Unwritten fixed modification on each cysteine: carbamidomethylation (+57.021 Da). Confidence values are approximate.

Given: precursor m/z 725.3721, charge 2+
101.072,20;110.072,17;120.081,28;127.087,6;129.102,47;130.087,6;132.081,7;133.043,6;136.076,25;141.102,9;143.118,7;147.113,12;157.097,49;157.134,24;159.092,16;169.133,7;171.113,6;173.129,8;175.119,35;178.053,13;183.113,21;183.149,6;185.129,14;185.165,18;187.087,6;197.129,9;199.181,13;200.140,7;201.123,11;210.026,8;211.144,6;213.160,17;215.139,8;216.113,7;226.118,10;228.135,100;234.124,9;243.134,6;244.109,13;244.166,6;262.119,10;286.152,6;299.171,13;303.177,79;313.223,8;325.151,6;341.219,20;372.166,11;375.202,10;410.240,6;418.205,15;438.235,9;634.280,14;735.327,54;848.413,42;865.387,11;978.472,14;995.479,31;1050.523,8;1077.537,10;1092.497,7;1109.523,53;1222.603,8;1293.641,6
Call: GVAINFITTDDQR
Estimated confidence: secure, 99%
Next best: none
Molecular formula: C62H100N18O22; Theoretical neutral mass: 1448.7260 Da; Precursor error: +2.5 ppm; Intensity explained: 68%; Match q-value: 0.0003; Observed mass: 1448.730 Da; Order not fixed by the main ion series: G1-V2, T9-D10
Peak labels:
* 175.119 = y1
* 303.177 = y2
* 418.205 = y3
* 634.280 = y5
* 735.327 = y6
* 848.413 = y7
* 995.479 = y8
* 1109.523 = y9
* 1222.603 = y10
* 1293.641 = y11
* 157.097 = b2
* 228.135 = b3
* 341.219 = b4
* 286.152 = y2-NH3
* 1092.497 = y9-NH3
* 438.235 = b5-NH3
* 129.102 = a2
* 200.140 = a3
* 313.223 = a4
* 143.118 = internal VA-CO
* 157.134 = internal AI-CO
* 171.113 = internal VA
* 185.129 = internal AI
* 197.129 = internal IT-H2O
* 215.139 = internal IT
* 234.124 = internal NF-CO
* 262.119 = internal NF
* 299.171 = internal AIN
* 375.202 = internal INF
* 101.072 = imm Q
* 120.081 = imm F

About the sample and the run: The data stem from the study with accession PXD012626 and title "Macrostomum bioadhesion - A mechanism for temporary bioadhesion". Taxonomy: Macrostomum lignano. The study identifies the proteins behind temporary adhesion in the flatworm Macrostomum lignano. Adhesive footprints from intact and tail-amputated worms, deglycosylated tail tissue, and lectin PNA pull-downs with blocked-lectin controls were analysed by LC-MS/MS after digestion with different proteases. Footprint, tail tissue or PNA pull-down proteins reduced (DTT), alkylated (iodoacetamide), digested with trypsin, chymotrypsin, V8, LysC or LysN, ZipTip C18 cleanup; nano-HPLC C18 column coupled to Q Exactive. The sample: strain: DV1; material: tail tissue; extract: deglycosylated. Proteolysis: trypsin. Precursors were fragmented using HCD; instrument: Q Exactive.